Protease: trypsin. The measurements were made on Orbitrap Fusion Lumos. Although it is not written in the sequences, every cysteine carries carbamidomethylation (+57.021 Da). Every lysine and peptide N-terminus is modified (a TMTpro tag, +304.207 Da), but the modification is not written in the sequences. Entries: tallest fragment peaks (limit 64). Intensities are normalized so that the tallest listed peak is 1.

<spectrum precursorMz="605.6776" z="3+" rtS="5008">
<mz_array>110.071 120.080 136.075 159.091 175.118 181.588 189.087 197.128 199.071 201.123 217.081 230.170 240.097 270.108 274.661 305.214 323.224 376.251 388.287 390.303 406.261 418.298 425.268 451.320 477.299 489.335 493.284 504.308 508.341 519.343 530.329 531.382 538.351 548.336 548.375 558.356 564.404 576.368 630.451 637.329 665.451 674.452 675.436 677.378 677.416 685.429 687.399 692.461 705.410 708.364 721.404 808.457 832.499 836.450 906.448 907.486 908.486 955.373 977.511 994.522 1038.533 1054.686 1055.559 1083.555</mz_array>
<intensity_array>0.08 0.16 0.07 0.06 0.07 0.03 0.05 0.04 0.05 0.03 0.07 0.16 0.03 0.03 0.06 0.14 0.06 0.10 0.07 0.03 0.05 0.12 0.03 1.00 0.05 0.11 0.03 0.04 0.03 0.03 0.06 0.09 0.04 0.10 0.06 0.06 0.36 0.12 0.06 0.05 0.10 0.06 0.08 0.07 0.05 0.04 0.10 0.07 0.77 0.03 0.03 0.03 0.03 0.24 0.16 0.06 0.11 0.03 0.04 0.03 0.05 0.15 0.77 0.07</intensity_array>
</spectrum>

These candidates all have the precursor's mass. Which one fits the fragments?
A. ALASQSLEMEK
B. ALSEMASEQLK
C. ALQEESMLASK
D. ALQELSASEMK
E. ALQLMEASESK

(B)
Matches among the b and y ions: 3 for A, 10 for B, 4 for C, 3 for D and 4 for E.

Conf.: 99%
Fragment assignments:
mz,ion
451.320,y1
705.410,b4
564.404,y2
836.450,b5
305.214,cleaved tag
576.368,b3
489.335,b2
687.399,b4-H2O
376.251,b1
675.436,y3-NH3
692.461,y3
217.081,internal SE
558.356,b3-H2O
548.375,a3
674.452,y3-H2O
907.486,b6
199.071,internal SE-H2O
677.416,a4
189.087,internal SE-CO
201.123,internal LS
994.522,b7
808.457,a5